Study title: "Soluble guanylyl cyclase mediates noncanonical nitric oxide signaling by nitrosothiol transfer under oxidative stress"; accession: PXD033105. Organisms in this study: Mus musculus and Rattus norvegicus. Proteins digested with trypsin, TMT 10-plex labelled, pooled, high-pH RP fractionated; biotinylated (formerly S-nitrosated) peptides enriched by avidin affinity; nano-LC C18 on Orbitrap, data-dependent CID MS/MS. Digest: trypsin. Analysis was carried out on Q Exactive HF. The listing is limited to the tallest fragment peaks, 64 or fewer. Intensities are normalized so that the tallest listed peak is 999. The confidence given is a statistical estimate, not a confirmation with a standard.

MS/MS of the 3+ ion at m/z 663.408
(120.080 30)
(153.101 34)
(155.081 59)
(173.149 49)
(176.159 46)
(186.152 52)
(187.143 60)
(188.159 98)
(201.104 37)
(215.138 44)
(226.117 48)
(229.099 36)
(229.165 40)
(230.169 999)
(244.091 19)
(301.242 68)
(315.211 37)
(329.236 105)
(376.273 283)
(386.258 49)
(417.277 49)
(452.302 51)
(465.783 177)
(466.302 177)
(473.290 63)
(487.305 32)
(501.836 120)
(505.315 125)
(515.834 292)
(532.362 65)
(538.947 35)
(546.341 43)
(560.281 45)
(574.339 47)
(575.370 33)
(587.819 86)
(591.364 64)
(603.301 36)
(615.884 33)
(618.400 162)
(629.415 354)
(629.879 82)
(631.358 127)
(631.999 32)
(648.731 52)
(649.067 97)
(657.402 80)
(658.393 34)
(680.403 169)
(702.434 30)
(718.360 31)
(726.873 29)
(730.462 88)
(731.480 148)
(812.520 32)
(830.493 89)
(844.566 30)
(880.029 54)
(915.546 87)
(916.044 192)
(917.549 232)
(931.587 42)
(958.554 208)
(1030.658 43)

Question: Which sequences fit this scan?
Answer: (tmt)-VGSTK(tmt)VPMTPGVK(tmt)
Chance of being right: 0.99
Other contenders: -

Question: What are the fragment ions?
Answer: tag ion at 230.169, a1 at 301.242, y4++ at 315.211, b1 at 329.236, y1 at 376.273, b2 at 386.258, b5++ at 466.302, b3 at 473.290, b6++ at 515.834, y3 at 532.362, a4 at 546.341, b4 at 574.339, y4 at 629.415, b8++ at 629.879, prec-H2O+++ at 657.402, b9++ at 680.403, y5 at 730.462, y12++ at 830.493, b5 at 931.587, y7 at 958.554, b6 at 1030.658

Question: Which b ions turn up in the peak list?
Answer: b1, b2, b3, b4, b5, b6, b8 and b9.